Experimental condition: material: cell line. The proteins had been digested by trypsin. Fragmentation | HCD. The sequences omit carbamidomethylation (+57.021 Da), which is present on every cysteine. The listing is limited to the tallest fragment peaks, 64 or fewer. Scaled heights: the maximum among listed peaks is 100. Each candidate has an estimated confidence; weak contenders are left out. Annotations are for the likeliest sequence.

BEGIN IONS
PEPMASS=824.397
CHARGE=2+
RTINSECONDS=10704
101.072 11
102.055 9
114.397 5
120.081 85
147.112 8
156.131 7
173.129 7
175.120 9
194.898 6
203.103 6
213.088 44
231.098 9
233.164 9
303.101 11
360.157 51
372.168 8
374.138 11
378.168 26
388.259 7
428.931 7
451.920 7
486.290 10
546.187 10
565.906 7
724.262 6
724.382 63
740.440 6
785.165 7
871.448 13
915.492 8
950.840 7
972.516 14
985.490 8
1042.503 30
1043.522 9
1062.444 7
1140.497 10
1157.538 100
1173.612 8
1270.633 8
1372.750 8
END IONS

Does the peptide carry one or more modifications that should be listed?
Yes (deamidation on N5).

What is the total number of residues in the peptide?
Its length is 14 residues.

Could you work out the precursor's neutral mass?
Evaluating 2 × (m/z − 1.00728) gives 1646.779 Da.

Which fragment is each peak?
102.055 a1
120.081 Imm-F
175.120 y1
203.103 a2
213.088 b2-18
231.098 b2
360.157 b3-18
378.168 b3
724.382 y6
871.448 y7
985.490 y8
1042.503 y9
1157.538 y10
1270.633 y11

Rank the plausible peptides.
- ETFIN[Deamidated]GNFPGTFFR	near certain, 99%

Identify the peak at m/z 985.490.
The signal at m/z 985.490 is annotated y8: the last 8 residues (NFPGTFFR), charge 1+.

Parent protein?
Sacsin (SACS, Q9NZJ4), residues 259 to 272.